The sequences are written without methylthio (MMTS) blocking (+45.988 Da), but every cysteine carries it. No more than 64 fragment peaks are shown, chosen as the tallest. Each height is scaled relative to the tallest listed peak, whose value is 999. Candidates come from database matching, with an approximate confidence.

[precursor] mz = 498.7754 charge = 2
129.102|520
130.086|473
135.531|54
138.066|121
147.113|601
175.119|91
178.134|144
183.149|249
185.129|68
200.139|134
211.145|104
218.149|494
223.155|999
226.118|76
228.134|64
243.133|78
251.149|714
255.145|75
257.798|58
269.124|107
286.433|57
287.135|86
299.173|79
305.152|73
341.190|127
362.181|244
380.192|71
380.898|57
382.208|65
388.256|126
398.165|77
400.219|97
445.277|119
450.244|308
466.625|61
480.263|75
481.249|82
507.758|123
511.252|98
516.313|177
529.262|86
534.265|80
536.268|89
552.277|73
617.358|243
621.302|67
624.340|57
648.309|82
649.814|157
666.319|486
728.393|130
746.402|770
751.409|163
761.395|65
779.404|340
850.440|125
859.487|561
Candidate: HLETAGGLAK (prob. 99%)
Modified residues: none | Elemental formula: C43H73N13O14 | Protein: Gamma-soluble NSF attachment protein (AXG93_3310s1130, A0A176W0X5) | Position in protein: 103-112 | Taxon: Marchantia polymorpha | Measured neutral mass: 995.536 Da | Residues the ladder does not order: none
Ions assigned:
| m/z | ion |
|---|---|
| 129.102 | y1-H2O |
| 130.086 | y1-NH3 |
| 147.113 | y1 |
| 185.129 | internal LA |
| 200.139 | y2-H2O |
| 218.149 | y2 |
| 223.155 | a2 |
| 228.134 | internal GGL |
| 243.133 | internal LE |
| 251.149 | b2 |
| 287.135 | internal TAGG |
| 299.173 | internal AGGL |
| 305.152 | b6²⁺ |
| 362.181 | b3-H2O |
| 380.192 | b3 |
| 388.256 | y4 |
| 445.277 | y5 |
| 516.313 | y6 |
| 534.265 | b5-H2O |
| 552.277 | b5 |
| 617.358 | y7 |
| 648.309 | b7-H2O |
| 666.319 | b7 |
| 728.393 | y8-H2O |
| 746.402 | y8 |
| 751.409 | a8 |
| 761.395 | b8-H2O |
| 779.404 | b8 |
| 850.440 | b9 |
| 859.487 | y9 |

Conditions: The sample under study is from Marchantia polymorpha. Protease for the digest: trypsin. The spectra come from Orbitrap Exploris 480, and fragmentation was by HCD.